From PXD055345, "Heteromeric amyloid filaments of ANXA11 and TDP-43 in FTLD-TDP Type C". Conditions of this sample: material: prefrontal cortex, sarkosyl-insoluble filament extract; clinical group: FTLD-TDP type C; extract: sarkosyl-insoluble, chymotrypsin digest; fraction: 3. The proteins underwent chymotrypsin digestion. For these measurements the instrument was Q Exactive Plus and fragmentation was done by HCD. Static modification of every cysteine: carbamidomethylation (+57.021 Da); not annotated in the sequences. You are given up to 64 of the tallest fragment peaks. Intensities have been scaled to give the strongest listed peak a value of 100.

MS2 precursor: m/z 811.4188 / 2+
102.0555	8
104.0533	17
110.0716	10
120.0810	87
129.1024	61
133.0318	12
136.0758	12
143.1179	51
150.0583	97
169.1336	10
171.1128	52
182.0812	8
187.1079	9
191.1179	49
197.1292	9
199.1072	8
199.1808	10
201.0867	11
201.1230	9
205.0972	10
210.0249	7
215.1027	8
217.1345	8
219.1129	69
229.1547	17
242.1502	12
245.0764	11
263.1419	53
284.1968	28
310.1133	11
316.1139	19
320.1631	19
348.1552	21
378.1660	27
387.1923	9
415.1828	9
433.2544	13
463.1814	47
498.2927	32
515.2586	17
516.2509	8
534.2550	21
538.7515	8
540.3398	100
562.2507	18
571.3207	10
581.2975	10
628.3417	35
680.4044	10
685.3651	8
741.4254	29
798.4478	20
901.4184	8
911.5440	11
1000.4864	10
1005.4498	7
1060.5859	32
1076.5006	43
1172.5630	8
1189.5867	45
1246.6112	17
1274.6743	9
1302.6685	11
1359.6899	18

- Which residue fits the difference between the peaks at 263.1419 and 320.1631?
  The separation is 57.0212, consistent with glycine (G) at residue mass 57.0215.

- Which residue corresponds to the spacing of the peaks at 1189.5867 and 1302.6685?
  The spacing of 113.0818 matches leucine or isoleucine (L/I), whose residue mass is 113.0841.

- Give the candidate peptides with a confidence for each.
  FAEDVGSNKGAIIGLM
Probability: 99%

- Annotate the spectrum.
  102.0555: Imm-E
104.0533: Imm-M
120.0810: Imm-F
143.1179: internal IG-CO
150.0583: y1
171.1128: internal IG
187.1079: internal DV-CO
191.1179: a2
201.0867: internal AE
215.1027: internal DV
219.1129: b2
242.1502: internal GAI
245.0764: internal ED
263.1419: y2
284.1968: internal IIG
316.1139: internal AED
320.1631: y3
348.1552: b3
415.1828: internal AEDV
463.1814: b4
534.2550: a5
538.7515: b11++
562.2507: b5
571.3207: y12-H2O++
1060.5859: y11
1076.5006: b11
1172.5630: b12-NH3
1189.5867: b12
1274.6743: y13
1302.6685: b13
1359.6899: b14

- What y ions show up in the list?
  y1, y2, y3, y11 and y13.

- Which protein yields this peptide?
  Amyloid-beta precursor protein (APP, P05067), residues 691 to 706.